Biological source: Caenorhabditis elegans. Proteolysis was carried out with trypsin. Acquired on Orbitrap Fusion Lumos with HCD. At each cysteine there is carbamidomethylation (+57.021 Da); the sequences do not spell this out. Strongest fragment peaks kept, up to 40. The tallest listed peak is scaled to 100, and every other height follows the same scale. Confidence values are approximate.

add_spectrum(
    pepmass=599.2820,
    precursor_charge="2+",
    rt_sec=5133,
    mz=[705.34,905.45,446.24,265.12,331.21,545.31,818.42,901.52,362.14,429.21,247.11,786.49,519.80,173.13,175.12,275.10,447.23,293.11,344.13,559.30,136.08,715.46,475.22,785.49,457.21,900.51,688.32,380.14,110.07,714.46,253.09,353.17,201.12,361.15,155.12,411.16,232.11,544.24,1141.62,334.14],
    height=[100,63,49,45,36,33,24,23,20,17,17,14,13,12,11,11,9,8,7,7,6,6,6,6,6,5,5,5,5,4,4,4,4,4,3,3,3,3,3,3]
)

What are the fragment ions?
* 136.08 = Y immonium
* 173.13 = internal SI-CO
* 175.12 = y1
* 201.12 = internal SI
* 265.12 = a2
* 275.10 = b2-H2O
* 293.11 = b2
* 331.21 = y3
* 353.17 = y6^2
* 361.15 = internal SIC
* 362.14 = b3-H2O
* 380.14 = b3
* 429.21 = y4-NH3
* 446.24 = y4
* 475.22 = b4-H2O
* 545.31 = y5
* 705.34 = y6
* 818.42 = y7
* 905.45 = y8

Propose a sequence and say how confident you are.
- EYSICVN[Deamidated]GVR - 99%

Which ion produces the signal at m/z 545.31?
That peak, m/z 545.31, is y5: the last 5 residues (VNGVR), charge 1+.

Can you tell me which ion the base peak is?
The identity of the m/z 705.34 peak is y6: the last 6 residues (CVNGVR), charge 1+.

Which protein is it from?
Chitin-binding domain protein cbd-1 (cbd-1, O45599), residues 47 to 56.